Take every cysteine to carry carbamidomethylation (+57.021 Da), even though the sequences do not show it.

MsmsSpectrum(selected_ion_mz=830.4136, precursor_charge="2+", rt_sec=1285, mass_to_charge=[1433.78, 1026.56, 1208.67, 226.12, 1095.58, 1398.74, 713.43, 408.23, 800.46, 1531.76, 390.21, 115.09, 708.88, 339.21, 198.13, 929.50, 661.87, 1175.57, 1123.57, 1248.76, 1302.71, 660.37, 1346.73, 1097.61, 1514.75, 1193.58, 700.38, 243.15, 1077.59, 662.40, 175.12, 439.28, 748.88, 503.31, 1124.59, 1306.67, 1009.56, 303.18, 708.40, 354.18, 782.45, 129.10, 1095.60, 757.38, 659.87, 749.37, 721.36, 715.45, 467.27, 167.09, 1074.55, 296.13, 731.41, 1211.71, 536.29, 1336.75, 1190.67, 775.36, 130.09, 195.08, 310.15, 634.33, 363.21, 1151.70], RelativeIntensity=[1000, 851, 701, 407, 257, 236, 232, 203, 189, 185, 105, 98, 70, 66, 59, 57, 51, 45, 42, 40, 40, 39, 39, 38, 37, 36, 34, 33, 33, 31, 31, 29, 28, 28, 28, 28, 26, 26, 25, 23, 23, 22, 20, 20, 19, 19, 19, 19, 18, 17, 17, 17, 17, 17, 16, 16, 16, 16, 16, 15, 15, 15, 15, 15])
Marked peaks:
198.13,a3
226.12,b3
339.21,internal PQL
390.21,y4
536.29,b6-H3PO4
713.43,y7
757.38,y14-H2O²⁺
782.45,y8-H2O
800.46,y8
929.50,y9
1026.56,y10
1095.58,y11-H3PO4
1208.67,y12-H3PO4
1433.78,y14-H3PO4
1531.76,y14
Possible peptides:
1. GAPQLS[+79.9663]PESPLLSGAR, probability 0.99
Monoisotopic mass: 1658.8029 Da
Protein: Max-like protein X (Mlx, O08609)

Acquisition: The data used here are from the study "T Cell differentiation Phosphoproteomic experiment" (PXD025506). The material is from Mus musculus. Recorded for this sample: strain: D10.G4.1 T cell line; material: CD4+ T cells; time: 10 min; medium: RPMI 1640 with 10% fetal bovine serum and IL-2; extract: Fe-NTA phosphopeptide enrichment of tryptic digest. Proteins were proteolysed with trypsin. What were the spectra measured on? Q Exactive HF.